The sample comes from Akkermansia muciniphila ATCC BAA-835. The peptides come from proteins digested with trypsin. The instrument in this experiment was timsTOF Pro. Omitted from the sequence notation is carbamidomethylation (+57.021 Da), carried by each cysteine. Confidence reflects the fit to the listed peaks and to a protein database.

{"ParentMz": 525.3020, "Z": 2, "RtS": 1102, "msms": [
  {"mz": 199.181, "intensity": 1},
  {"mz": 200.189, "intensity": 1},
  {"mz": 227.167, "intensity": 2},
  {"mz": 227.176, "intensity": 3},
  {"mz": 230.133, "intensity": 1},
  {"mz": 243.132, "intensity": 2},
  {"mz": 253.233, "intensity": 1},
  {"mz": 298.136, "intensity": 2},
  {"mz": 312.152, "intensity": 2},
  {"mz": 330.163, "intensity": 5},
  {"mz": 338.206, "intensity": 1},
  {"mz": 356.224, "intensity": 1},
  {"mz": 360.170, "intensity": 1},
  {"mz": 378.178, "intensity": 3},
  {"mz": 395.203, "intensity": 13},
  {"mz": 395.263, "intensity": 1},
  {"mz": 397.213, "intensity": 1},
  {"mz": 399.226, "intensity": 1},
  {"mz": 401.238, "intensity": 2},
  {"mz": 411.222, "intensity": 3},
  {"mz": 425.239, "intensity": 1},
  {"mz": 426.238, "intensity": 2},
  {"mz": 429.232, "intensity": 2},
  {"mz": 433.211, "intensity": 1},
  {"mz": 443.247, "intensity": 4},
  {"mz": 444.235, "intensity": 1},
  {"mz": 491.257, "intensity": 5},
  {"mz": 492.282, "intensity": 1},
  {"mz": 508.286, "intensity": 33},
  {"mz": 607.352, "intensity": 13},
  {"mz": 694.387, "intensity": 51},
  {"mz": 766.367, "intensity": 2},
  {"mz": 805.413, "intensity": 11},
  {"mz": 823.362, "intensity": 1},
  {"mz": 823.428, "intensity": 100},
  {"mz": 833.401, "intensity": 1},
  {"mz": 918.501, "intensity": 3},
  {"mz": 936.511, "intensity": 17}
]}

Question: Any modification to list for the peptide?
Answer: Negative.

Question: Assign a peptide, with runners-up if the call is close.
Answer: LLESVLGYR, secure

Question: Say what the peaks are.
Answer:
- y7, 823.428
- y6, 694.387
- y4, 508.286
- y8, 936.511
- y3, 395.203
- y5, 607.352
- y7-18, 805.413
- int LES, 330.163
- y4-17, 491.257
- b4, 443.247
- y3-17, 378.178
- b2, 227.176
- y8-18, 918.501
- int LE, 243.132
- int LESV, 429.232
- int LES-18, 312.152
- a2, 199.181
- b4-18, 425.239
- b3-18, 338.206

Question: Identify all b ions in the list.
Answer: b2 and b4.

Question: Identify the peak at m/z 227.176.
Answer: Ion b2 is the peak at m/z 227.176: the first 2 residues (LL), charge 1+.

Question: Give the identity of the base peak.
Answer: It is y7 at m/z 823.428: the last 7 residues (ESVLGYR), charge 1+.

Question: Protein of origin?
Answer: Uncharacterized protein (Amuc_0299, B2UMT5), residues 138 to 146.